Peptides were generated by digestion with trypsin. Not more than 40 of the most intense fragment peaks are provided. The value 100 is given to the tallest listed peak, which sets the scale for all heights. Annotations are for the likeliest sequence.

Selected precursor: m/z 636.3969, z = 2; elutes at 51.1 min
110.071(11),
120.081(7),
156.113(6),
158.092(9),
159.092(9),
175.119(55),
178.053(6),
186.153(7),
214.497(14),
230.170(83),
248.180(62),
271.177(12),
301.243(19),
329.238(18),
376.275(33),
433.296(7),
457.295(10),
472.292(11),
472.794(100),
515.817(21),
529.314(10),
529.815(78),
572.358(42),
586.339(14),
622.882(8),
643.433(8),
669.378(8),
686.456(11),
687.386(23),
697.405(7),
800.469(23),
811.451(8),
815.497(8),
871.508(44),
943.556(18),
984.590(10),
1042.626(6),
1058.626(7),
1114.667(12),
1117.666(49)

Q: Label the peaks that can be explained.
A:
- 175.119: y1
- 686.456: y6
- 815.497: y7
- 943.556: y8
- 329.238: b1
- 457.295: b2
- 586.339: b3
- 687.386: b4
- 800.469: b5
- 871.508: b6
- 984.590: b7
- 158.092: y1-NH3
- 271.177: y2-NH3
- 669.378: b4-H2O
- 301.243: a1
- 230.170: cleaved tag

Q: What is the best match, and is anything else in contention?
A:
- [+229.1629]-VQETIAIIR: 99%